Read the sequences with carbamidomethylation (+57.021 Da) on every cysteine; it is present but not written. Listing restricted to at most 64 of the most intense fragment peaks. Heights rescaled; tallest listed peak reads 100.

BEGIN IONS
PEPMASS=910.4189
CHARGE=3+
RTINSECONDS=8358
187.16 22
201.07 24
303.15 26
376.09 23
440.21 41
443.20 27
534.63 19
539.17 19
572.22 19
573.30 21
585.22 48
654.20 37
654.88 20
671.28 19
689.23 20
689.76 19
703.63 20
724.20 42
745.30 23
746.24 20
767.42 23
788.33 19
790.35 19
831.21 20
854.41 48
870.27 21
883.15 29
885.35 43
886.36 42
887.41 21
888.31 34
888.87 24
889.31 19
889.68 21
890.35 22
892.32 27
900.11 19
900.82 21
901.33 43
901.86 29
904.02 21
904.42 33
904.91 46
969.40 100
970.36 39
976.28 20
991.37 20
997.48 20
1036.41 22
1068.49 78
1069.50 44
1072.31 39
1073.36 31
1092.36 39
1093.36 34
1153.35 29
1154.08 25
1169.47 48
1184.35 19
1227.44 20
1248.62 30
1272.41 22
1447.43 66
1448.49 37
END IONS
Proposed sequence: (-17.03)-QVFDSLHM(+15.99)DPYDLTVDSLDVHAGR - near certain
Formula: C119H177N31O41S
Monoisotopic mass: 2728.2439 Da
Cleavages seen: 10 of 23
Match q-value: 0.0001
From protein: AMP deaminase 3 (Ampd3, O08739)
Residues: 356-379
Organism: Mus musculus
Fragment matches: 303.15 = y3; 440.21 = y4; 539.17 = y5; 654.20 = y6; 767.42 = y7; 854.41 = y8; 969.40 = y9; 1068.49 = y10; 534.63 = y10^2; 1072.31 = b9; 1447.43 = b12; 831.21 = b14^2; 585.22 = b10^2 or y11^2; 724.20 = b12^2 or y19^3; 1169.47 = b10 or y11; 904.42 = parent-H2O^3; 970.36 = y9+i; 1069.50 = y10+i; 1073.36 = b9+i; 1448.49 = b12+i

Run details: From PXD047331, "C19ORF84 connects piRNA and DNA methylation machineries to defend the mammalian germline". The sample derives from Mus musculus. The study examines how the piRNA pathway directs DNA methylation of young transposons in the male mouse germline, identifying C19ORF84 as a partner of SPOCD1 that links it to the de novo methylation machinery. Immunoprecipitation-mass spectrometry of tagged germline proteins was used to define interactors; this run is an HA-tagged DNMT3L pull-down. Cleavage enzyme: trypsin. Instrument = Orbitrap Fusion Lumos; fragmentation = HCD. Fragment tolerance: 0.5 m/z.